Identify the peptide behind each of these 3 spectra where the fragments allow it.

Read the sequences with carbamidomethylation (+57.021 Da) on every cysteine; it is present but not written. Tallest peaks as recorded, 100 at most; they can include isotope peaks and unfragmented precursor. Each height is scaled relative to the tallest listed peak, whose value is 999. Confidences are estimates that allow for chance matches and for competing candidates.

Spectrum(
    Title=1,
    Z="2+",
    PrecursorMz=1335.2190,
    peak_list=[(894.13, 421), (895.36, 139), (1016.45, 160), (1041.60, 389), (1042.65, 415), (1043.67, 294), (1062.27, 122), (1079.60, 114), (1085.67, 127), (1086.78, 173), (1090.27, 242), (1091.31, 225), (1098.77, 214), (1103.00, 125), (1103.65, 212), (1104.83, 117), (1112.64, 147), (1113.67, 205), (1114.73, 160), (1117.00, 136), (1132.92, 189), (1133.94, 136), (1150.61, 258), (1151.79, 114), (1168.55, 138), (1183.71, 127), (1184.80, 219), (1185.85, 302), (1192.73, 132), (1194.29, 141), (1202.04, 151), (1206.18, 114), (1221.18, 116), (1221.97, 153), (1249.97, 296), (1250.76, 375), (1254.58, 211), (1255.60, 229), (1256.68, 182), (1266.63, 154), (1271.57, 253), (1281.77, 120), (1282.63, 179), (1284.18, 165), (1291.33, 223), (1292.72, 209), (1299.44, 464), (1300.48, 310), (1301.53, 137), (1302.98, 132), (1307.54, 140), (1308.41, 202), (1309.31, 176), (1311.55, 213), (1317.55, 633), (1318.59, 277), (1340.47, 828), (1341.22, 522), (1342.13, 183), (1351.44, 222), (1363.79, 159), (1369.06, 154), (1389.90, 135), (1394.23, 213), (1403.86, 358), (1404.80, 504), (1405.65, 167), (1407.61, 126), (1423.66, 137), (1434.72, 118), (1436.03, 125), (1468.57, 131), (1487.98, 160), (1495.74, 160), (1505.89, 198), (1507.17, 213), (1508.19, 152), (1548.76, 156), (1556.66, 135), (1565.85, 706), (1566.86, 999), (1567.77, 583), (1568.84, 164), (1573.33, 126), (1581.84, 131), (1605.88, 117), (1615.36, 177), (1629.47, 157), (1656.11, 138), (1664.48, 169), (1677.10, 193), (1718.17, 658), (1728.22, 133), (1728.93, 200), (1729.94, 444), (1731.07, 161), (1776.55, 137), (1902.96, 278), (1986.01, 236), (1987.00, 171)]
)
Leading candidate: EVAALSLGAQYPTLAAAPHVIIDGYK at M+1
How sure: favoured, 70%
Assignments:
1041.60,y9
1103.65,b11
1104.83,b11 isotope
1112.64,y10
1183.71,y11
1254.58,y12
1565.85,y15
1728.93,y16

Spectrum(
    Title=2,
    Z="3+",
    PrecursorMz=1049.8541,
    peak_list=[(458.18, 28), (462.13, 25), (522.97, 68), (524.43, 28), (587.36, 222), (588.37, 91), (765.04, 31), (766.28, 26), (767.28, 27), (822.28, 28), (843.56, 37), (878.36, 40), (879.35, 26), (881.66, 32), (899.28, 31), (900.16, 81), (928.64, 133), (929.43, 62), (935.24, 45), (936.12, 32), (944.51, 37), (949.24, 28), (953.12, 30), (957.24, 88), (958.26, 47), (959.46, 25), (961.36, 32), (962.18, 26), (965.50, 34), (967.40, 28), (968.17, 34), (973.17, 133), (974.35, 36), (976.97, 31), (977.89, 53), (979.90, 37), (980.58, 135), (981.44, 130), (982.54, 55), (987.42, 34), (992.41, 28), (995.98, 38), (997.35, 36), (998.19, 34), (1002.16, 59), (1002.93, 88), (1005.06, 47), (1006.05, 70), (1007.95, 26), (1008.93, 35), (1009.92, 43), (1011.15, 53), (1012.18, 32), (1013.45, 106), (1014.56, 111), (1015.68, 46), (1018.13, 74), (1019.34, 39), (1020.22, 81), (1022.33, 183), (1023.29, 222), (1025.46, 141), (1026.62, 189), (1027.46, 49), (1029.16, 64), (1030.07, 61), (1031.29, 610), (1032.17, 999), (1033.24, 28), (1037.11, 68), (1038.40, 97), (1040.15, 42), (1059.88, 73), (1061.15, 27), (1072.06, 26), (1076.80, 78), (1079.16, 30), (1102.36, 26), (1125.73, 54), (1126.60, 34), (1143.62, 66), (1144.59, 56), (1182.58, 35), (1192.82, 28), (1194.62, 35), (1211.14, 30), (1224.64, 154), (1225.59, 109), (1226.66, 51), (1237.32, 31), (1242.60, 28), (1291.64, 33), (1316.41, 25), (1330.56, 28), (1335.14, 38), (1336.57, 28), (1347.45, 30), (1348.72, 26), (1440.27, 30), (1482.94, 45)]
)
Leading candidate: LPALQAATDMLVCGEDLGFVPTCVPPVM[Oxidation]K at M+2
How sure: favoured, 70%
Assignments:
587.36,y5
588.37,y5 isotope
900.16,b17^2+
928.64,b18^2+
1026.62,y9-H2O
1143.62,y10
1144.59,y10 isotope
1224.64,b12
1225.59,b12 isotope

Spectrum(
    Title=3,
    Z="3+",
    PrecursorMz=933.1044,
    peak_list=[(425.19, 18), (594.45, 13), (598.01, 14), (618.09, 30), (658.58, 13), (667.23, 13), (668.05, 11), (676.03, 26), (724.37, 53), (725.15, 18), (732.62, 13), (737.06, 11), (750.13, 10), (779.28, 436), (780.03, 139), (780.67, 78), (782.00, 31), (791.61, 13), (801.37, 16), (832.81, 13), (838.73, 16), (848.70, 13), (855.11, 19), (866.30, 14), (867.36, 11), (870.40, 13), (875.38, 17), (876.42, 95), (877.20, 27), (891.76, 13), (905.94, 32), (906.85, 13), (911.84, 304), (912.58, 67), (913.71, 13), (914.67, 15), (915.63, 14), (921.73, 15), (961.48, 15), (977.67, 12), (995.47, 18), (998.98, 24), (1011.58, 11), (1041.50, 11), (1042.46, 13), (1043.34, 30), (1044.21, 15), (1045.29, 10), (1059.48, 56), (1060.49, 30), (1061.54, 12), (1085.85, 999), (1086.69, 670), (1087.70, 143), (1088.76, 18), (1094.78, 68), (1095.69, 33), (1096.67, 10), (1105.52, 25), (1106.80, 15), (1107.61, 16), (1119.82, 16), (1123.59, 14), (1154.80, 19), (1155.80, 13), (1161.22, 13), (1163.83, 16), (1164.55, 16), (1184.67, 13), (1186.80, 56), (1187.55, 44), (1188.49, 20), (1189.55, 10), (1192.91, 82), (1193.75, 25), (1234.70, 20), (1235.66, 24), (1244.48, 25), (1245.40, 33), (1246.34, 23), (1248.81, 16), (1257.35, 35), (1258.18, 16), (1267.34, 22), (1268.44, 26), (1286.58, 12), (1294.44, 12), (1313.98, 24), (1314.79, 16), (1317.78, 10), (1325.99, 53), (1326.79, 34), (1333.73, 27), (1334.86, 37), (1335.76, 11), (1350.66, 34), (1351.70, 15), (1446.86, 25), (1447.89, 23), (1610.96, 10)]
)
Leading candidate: GILEGN[Deamidated]KYTEEVIYKEENM[Oxidation]DYDK
How sure: favoured, 65%
Alternatives: GILEGNKYTEEVIYKEENM[Oxidation]DYDK at M+1 - outside chance, 25%
Assignments (first sequence):
676.03,y10^2+
782.00,y12^2+
876.42,b8
998.98,b17^2+
1059.48,y8
1060.49,y8 isotope
1192.91,y19^2+
1235.66,b11
1334.86,b12
1335.76,b12 isotope
1350.66,y10
1351.70,y10 isotope

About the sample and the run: The sample was taken from Chlamydomonas reinhardtii. Digestion enzyme: trypsin. Fragment masses are of low resolution, good to about 0.5 m/z.